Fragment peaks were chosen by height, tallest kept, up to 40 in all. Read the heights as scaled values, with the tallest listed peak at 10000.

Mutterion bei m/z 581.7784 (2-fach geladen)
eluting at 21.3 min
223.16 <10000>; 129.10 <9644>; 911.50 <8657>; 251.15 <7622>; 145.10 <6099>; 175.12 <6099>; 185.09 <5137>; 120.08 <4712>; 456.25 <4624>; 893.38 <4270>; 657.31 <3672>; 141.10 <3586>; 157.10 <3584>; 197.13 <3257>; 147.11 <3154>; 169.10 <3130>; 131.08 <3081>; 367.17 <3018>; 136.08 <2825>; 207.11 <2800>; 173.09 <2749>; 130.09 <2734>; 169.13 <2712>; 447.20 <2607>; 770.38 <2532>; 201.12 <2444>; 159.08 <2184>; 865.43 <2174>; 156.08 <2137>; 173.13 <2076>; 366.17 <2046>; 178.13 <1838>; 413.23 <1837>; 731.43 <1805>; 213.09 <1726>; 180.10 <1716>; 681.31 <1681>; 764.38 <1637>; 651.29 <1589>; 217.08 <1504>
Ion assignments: [(175.12, "y(1)+"), (120.08, "Imm-F"), (131.08, "a(2)+"), (770.38, "y(6)+"), (159.08, "b(2)+"), (413.23, "y(3)+")]
Peptide: SASFLEDTHR 0.35
Precursor neutral mass: 1161.542 Da

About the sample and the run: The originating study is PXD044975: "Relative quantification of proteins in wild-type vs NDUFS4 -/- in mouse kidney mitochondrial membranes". Sampled organism(s): Mus musculus. Enzyme used for proteolysis: trypsin. For these measurements the instrument was Q Exactive HF and fragmentation was done by HCD.